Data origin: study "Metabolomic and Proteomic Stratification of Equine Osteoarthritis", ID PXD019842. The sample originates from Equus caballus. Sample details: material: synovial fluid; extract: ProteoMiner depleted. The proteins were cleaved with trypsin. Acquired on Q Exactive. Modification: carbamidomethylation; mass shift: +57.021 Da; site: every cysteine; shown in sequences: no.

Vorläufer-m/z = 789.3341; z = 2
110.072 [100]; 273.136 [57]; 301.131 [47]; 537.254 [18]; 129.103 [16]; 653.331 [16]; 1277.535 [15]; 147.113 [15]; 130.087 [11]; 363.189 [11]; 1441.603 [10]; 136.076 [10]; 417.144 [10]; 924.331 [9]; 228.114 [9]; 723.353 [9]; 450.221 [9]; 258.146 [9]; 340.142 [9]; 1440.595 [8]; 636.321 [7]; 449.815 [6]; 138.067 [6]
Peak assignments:
ion	m/z
imm H	110.072
y1-H2O	129.103
y1-NH3	130.087
imm Y	136.076
y1	147.113
y2-H2O	258.146
a2	273.136
b2	301.131
b3-H2O	340.142
y3	363.189
y4	450.221
y5	537.254
y6	636.321
y7	723.353
b8-H2O	924.331
y12	1277.535
y13	1440.595
y13 13C	1441.603
Rank 1: HYGCSSYSVSSSEK
Probability correct: 99%
Molecular formula: C65H96N18O26S | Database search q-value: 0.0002 | Protein: Cathepsin B (CTSB, A0A3Q2LB56) | Position in protein: 269-282 | Organism: Equus caballus | Observed mass: 1576.654 Da